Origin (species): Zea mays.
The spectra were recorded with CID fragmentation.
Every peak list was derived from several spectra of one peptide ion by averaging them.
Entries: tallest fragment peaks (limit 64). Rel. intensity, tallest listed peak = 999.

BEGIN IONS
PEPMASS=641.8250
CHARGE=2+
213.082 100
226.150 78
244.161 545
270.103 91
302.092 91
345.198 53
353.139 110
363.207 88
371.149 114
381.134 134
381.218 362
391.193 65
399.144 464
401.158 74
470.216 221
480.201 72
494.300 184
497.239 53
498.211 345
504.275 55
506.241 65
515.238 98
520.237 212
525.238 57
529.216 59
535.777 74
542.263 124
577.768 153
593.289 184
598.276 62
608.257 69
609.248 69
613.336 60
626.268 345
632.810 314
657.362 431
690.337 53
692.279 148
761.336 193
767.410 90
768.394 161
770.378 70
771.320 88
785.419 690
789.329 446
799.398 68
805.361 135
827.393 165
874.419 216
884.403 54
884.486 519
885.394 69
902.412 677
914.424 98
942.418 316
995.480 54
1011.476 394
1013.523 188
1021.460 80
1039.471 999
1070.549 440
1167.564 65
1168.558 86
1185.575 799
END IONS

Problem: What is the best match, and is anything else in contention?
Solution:
1. PN(deam)GEVQYLHPK, 0.99

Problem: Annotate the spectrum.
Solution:
  1039.471 b9
  1185.575 y10
  785.419 y6
  902.412 b8
  244.161 y2
  884.486 y7
  399.144 b4
  789.329 b7
  1070.549 y9
  657.362 y5
  1011.476 a9
  381.218 y3
  626.268 b6
  498.211 b5
  632.810 p-H2O++
  470.216 a5
  874.419 a8
  520.237 b9++
  761.336 a7
  1013.523 y8
  593.289 y10++
  494.300 y4
  768.394 y6-NH3
  381.134 b4-H2O
  542.263 int QYLH
  371.149 a4
  213.082 b2
  302.092 int N(deam)GE
  270.103 b3
  363.207 y3-H2O
  771.320 b7-H2O
  1168.558 y10-H2O iso1
  1021.460 b9-H2O
  226.150 y2-H2O
  401.158 int N(deam)GEV
  535.777 y9++
  480.201 b5-H2O
  608.257 b6-H2O
  609.248 b6-NH3
  1167.564 y10-H2O
  391.193 int VQY
  598.276 a6
  504.275 int VQYL
  884.403 b8-H2O